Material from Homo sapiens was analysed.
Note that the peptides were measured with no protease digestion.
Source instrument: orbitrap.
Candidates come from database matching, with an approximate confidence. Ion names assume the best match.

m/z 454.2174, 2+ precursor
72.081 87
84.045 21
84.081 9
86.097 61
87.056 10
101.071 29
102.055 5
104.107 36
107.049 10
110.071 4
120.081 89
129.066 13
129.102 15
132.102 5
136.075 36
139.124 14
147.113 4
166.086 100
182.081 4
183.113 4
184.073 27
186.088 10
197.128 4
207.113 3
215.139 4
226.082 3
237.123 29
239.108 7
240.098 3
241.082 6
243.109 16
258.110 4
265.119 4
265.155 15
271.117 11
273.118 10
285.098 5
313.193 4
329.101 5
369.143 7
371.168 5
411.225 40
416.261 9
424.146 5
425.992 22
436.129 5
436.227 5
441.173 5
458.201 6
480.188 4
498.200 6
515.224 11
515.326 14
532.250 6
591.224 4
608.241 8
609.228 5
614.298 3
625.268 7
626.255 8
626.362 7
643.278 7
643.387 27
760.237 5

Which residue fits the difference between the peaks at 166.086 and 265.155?
gap=99.069; residue=valine (V); residue mass=99.068

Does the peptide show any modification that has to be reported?
Nope.

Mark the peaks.
imm. V: 72.081
imm. Q-NH3: 84.045
imm. N: 87.056
a2: 101.071
imm. F: 120.081
b2: 129.066
y1: 166.086
int AN: 186.088
b3-NH3: 226.082
b3: 243.109
y2: 265.155
int QSG: 273.118
b4: 371.168
b5-NH3: 441.173
b5: 458.201
b6-NH3: 498.200
b6: 515.224
b7-H2O: 625.268
b7-NH3: 626.255
b7: 643.278

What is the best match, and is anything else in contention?
GANQSGQVF, probability 0.99

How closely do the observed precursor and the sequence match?
Calc. m/z 454.2170, error +0.8 ppm.

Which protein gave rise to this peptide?
Calponin-2 (CNN2, Q99439), residues 254 to 262.